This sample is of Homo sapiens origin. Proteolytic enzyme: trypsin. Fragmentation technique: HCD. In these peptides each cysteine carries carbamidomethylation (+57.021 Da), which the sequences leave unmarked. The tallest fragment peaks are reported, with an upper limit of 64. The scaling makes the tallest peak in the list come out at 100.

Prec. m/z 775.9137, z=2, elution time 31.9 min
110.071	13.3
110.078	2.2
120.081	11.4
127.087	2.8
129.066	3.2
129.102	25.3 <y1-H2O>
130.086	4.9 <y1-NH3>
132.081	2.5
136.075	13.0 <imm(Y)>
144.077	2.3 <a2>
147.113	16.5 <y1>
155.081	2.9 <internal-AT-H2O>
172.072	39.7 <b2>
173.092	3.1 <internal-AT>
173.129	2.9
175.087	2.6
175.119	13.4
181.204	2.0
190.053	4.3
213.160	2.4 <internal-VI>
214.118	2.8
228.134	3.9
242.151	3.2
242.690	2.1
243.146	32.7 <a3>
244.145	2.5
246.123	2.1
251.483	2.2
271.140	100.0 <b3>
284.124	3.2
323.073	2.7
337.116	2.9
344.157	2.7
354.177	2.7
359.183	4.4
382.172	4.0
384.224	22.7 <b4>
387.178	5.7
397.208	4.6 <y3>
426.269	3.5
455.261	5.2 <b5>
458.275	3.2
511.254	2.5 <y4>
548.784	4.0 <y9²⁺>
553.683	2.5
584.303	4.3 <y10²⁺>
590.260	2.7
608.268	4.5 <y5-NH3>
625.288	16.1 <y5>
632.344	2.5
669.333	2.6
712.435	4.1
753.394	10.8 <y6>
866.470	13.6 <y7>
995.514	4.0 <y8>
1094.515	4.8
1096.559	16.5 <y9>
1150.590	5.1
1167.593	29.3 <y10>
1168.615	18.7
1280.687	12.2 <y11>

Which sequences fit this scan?
[+43.0058]-GAVIATELKNNSYK, confident

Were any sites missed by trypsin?
1 missed: after K9.

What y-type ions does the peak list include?
y1, y3, y4, y5, y6, y7, y8, y9, y10 and y11.